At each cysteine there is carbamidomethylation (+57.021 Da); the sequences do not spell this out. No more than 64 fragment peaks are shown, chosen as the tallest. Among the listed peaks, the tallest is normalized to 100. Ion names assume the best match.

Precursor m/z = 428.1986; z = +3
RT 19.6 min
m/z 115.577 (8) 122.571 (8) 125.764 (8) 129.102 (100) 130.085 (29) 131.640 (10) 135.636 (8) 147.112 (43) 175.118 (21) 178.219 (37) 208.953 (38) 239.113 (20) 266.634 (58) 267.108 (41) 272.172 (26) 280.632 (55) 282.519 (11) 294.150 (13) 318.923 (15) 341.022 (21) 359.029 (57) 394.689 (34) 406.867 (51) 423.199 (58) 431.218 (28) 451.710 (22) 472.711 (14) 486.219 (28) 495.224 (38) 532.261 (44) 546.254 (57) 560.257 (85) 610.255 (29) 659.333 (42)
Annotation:
147.11: y1+
294.15: y2+
495.22: y4+
610.26: y5+
267.11: b2+
423.20: b4+
560.26: b5+
280.63: b5++
394.69: b7++
451.71: b8++
129.10: y1-H2O+
130.09: y1-NH3+
546.25: y5-CH4SO+
659.33: y6-CH4SO+
486.22: b9-H2O++
239.11: a2+
532.26: a5+
406.87: parent-CH4SO+++
First choice: HEVGHIDNSM[Oxidation]K, probability 0.99
Modifications: oxidation on M10
Theoretical neutral mass: 1281.5772 Da
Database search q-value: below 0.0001
From protein: Endoplasmic reticulum-Golgi intermediate compartment protein 1 (ERGIC1, Q969X5)
Location: 96-106
Species: Homo sapiens
Neutral mass: 1281.574 Da
Residues the ladder does not order: H1-E2, V3-G4

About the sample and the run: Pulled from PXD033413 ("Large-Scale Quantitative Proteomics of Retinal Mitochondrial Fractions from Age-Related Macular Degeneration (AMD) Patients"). Organism(s): Homo sapiens. Experimental condition: material: retinal pigment epithelium, organelle-enriched fraction; clinical group: no AMD (Minnesota Grading System stage 1). The protease used was trypsin. Source instrument: Orbitrap Fusion Lumos.